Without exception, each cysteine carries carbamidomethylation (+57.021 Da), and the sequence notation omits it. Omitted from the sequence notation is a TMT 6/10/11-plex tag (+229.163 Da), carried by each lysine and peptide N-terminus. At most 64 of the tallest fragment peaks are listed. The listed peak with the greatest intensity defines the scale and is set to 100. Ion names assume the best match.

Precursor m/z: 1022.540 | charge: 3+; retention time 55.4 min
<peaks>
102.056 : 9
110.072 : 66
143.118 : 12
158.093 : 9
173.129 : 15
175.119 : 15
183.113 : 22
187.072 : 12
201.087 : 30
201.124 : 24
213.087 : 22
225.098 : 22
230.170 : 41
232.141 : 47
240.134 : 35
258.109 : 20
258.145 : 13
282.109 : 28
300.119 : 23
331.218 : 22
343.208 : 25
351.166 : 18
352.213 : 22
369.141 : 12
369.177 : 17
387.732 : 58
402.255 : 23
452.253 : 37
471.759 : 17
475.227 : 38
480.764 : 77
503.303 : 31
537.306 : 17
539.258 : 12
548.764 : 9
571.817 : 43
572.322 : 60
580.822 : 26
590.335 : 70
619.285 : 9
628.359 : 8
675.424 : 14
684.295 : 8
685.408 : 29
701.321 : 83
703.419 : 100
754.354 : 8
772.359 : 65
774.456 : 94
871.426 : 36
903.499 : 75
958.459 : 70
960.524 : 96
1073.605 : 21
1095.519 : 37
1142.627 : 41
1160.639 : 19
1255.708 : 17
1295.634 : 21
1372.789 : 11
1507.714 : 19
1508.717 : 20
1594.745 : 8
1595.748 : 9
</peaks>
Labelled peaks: y1 175.119, y2 232.141, y4 475.227, y6 701.321, y6 2+ 351.166, y7 772.359, y8 871.426, y9 958.459, y10 1095.519, y12 1295.634, y14 1507.714, y14 2+ 754.354, y15 1594.745, b1 331.218, b2 402.255, b3 503.303, b4 590.335, b5 703.419, b6 774.456, b7 903.499, b8 960.524, b9 1073.605, b10 1160.639, b12 1372.789, y1-NH3 158.093, y6-NH3 684.295, y10-H2O 2+ 539.258, b4-H2O 572.322, b5-H2O 685.408, b10-H2O 1142.627, b11-H2O 1255.708, a5 675.424, int. SL-CO 173.129, int. SL-H2O 183.113, int. EG 187.072, int. AE 201.087, int. SL 201.124, int. PD 213.087, int. HS 225.098, int. GLS-H2O 240.134, int. AEG 258.109, int. GLS 258.145, int. SPD-H2O 282.109, int. SPD 300.119, imm(E) 102.056, imm(H) 110.072, tag ion 230.170, y14 M+1 1508.717, y15 M+1 1595.748
Best match: TATSLAEGLSLVVSPDSIHSVAPENEGR
Confidence in the match: 99%
Chemical formula: C128[13C]4H218N35[15N]O47
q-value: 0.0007
From protein: Transmembrane protein 43 (Tmem43, Q9DBS1)
Residues: 60-87
Organism: Mus musculus

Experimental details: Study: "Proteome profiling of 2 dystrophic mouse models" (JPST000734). Taxon: Mus musculus. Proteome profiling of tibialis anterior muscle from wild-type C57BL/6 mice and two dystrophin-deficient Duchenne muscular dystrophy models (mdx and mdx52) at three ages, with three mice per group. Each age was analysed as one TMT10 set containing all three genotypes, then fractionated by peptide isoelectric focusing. The sample: strain: C57BL/6 background; material: tibialis anterior muscle; health: mixed: healthy and Duchenne muscular dystrophy models; multiplexed genotypes: wild type, mdx, mdx52 (3 mice each); fraction: IEF fraction 40. For digestion, trypsin was used. The instrument in this experiment was Q Exactive; ions were fragmented by HCD.